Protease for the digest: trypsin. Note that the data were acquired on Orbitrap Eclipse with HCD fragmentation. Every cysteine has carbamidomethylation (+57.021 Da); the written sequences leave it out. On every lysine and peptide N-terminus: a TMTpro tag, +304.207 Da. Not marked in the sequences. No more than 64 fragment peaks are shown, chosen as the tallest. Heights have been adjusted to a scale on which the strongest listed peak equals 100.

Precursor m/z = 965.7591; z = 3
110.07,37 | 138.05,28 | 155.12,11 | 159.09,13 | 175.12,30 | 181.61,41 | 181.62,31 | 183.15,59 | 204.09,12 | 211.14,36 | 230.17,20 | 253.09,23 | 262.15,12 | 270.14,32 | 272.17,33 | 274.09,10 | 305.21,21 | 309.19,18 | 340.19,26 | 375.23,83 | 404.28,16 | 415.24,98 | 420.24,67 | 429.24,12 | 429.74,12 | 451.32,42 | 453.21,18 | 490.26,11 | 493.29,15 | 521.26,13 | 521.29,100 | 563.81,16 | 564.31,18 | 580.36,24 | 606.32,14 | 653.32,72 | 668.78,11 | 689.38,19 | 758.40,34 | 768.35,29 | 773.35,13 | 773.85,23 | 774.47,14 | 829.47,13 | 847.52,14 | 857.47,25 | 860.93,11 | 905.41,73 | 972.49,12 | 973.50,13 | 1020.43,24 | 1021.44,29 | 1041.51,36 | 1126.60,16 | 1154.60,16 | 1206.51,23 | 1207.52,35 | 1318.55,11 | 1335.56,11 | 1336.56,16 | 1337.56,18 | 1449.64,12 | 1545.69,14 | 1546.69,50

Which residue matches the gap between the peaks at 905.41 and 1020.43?
Delta = 115.02; match: aspartate (D) (residue mass 115.03).

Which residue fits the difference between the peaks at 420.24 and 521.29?
The residue mass of threonine (T) is 101.05, which matches the gap of 101.05.

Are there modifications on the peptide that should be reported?
Yes, list phosphorylation on S5 and phosphorylation on S8.

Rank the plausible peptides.
DTPAS[+79.9663]VDS[+79.9663]IPLEWDHDYDLSR
Reliability: probable

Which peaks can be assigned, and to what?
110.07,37 imm H | 138.05,28 ? | 155.12,11 ? | 159.09,13 imm W | 175.12,30 y1 | 181.61,41 ? | 181.62,31 ? | 183.15,59 internal IP-CO | 204.09,12 ? | 211.14,36 internal IP | 230.17,20 ? | 253.09,23 internal DH | 262.15,12 y2 | 270.14,32 internal TPA | 272.17,33 ? | 274.09,10 ? | 305.21,21 cleaved tag | 309.19,18 ? | 340.19,26 internal PLE | 375.23,83 y3 | 404.28,16 ? | 415.24,98 ? | 420.24,67 b1 | 429.24,12 ? | 429.74,12 ? | 451.32,42 ? | 453.21,18 y7++ | 490.26,11 y4 | 493.29,15 a2 | 521.26,13 ? | 521.29,100 b2 | 563.81,16 ? | 564.31,18 ? | 580.36,24 ? | 606.32,14 ? | 653.32,72 y5 | 668.78,11 ? | 689.38,19 b4 | 758.40,34 b5-H3PO4 | 768.35,29 y6 | 773.35,13 y12++ | 773.85,23 y12++ isotope | 774.47,14 ? | 829.47,13 ? | 847.52,14 ? | 857.47,25 b6-H3PO4 | 860.93,11 ? | 905.41,73 y7 | 972.49,12 b7-H3PO4 | 973.50,13 b7-H3PO4 isotope | 1020.43,24 y8 | 1021.44,29 y8 isotope | 1041.51,36 ? | 1126.60,16 ? | 1154.60,16 ? | 1206.51,23 y9 | 1207.52,35 ? | 1318.55,11 ? | 1335.56,11 y10 | 1336.56,16 y10 isotope | 1337.56,18 y10 2nd isotope | 1449.64,12 ? | 1545.69,14 y12 | 1546.69,50 ?

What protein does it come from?
Nesprin-1 (SYNE1, Q8NF91), residues 8273 to 8293.

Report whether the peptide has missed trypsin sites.
No site was missed.

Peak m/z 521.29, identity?
m/z 521.29 = b2; the first 2 residues (DT), charge 1+.

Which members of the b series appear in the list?
b1, b2 and b4.